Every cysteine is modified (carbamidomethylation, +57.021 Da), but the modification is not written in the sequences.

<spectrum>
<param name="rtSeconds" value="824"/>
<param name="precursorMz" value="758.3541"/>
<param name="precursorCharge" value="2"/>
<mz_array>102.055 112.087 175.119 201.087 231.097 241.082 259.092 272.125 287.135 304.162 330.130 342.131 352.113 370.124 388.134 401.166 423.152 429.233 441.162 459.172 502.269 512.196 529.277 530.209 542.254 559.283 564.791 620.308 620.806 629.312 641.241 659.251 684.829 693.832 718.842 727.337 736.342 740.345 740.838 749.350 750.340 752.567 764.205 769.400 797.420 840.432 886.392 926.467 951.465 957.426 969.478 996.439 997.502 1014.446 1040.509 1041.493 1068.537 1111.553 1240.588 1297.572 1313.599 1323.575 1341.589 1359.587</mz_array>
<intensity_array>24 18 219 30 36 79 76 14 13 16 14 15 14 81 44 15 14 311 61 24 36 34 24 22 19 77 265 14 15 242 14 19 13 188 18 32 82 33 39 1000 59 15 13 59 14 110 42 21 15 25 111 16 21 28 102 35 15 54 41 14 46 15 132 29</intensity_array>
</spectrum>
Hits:
  EEEAAEARAGPTER - 99%
Modified residues: none
Chemical formula: C60H98N20O26
Calculated mass: 1514.6961 Da
Order taken from the database: A7-R8, P11-T12
What each peak is: y1 = 175.119, y2 = 304.162, y5 = 559.283, y8^2 = 429.233, y10^2 = 529.277, y11^2 = 564.791, y12^2 = 629.312, y13^2 = 693.832, b2 = 259.092, b3 = 388.134, b4 = 459.172, b5 = 530.209, b6 = 659.251, b8 = 886.392, b9 = 957.426, b10 = 1014.446, b13 = 1341.589, y2-NH3 = 287.135, y5-NH3 = 542.254, y7-NH3 = 769.400, y8-NH3 = 840.432, y9-NH3 = 969.478, y10-NH3 = 1040.509, y11-NH3 = 1111.553, y12-NH3 = 1240.588, y12-H2O^2 = 620.308, y13-H2O^2 = 684.829, b2-H2O = 241.082, b3-H2O = 370.124, b4-H2O = 441.162, b5-H2O = 512.196, b6-H2O = 641.241, b10-H2O = 996.439, b13-H2O = 1323.575, a1 = 102.055, a2 = 231.097, a13 = 1313.599, precursor-H2O^2 = 749.350, internal EA = 201.087, internal EAA = 272.125, internal EEA = 330.130, internal EEAA = 401.166, immonium R-NH3 = 112.087, y12-H2O^2 M+1 = 620.806

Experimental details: Recorded for this sample: run type: standard. The experiment used HCD for fragmentation. No biological sample was used; the peptides were synthesised.